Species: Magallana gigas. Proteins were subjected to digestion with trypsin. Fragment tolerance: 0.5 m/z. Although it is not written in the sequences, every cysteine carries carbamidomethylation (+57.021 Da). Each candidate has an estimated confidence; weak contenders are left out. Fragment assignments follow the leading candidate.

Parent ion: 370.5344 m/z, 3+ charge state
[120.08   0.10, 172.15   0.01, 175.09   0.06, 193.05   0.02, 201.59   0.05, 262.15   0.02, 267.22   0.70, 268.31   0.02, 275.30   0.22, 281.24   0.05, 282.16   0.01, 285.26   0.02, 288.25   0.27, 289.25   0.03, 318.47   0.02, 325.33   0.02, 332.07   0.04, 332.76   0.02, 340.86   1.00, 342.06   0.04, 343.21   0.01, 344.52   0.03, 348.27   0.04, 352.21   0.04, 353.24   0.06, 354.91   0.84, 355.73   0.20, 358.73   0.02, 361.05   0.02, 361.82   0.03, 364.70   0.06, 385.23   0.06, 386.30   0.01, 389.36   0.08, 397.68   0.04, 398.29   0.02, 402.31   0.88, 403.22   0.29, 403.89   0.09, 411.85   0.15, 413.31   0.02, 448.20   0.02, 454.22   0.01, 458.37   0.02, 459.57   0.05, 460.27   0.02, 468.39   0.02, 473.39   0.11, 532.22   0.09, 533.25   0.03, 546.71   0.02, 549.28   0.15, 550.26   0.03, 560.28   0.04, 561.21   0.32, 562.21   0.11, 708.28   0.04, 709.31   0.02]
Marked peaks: 175.09 is y1, 288.25 is y2, 402.31 is y3, 201.59 is y3^2+, 549.28 is y4, 275.30 is y4^2+, 413.31 is y6^2+, 448.20 is b3, 561.21 is b4, 281.24 is b4^2+, 708.28 is b5, 354.91 is b5^2+, 411.85 is b6^2+, 468.39 is b7^2+, 385.23 is y3-17, 532.22 is y4-17, 473.39 is y7-17^2+, 120.08 is Imm-F, 386.30 is y3-17 isotope, 403.22 is y3 isotope, 533.25 is y4-17 isotope, 550.26 is y4 isotope, 562.21 is b4 isotope, 709.31 is b5 isotope
Top hit: FHYIFNLR 0.99
Elemental formula: C55H76N14O11
Error: -0.4 ppm
Explained intensity: 58%
Bonds covered: 6 of 7
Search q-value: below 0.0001
Observed mass: 1108.581 Da
Stretches of unproven order: F1-H2